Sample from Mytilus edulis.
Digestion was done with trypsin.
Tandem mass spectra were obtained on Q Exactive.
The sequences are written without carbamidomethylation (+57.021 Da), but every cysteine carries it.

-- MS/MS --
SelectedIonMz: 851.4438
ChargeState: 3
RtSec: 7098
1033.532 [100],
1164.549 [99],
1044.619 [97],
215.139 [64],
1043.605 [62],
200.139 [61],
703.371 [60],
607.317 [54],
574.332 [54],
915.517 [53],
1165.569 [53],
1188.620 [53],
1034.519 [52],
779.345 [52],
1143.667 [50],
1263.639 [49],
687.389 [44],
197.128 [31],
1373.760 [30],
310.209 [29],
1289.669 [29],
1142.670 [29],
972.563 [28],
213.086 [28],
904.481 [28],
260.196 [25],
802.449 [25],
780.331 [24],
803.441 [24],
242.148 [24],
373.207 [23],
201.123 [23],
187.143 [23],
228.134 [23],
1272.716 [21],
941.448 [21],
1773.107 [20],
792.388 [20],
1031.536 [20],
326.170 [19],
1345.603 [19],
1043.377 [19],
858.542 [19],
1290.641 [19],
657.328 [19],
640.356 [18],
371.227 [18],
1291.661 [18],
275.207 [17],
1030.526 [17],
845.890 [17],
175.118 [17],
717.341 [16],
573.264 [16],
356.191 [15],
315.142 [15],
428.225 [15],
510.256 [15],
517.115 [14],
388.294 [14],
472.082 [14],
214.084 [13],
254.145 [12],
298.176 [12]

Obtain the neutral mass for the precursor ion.
Computed: 2551.310 Da. Method: (m/z − 1.00728) × 3.

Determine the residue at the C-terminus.
Lysine, K.

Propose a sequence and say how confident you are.
1) LQVEHPVTEMVTGTDLVEWQIK: very high

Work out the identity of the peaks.
260.196 [y(2)] | 574.332 [y(4)] | 703.371 [y(5)] | 802.449 [y(6)] | 915.517 [y(7)] | 1188.620 [y(10)] | 1289.669 [y(11)] | 242.148 [b(2)] | 607.317 [b(5)] | 803.441 [b(7)] | 904.481 [b(8)] | 1033.532 [b(9)] | 1164.549 [b(10)] | 1263.639 [b(11)] | 371.227 [y(3)-17] | 298.176 [PVT internal] | 428.225 [WQI internal] | 657.328 [PVTEMV internal]

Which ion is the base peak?
mz=1033.532; ion=b(9); description=the first 9 residues (LQVEHPVTE), charge 1+

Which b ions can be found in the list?
b2, b5, b7, b8, b9, b10 and b11.

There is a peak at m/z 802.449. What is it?
The peak at m/z 802.449 is y(6): the last 6 residues (VEWQIK), charge 1+.

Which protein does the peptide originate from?
E6.4.1.4A (MEDL_48741, A0A8S3TR18), residues 313 to 334 (other genes whose proteins hold it: 1).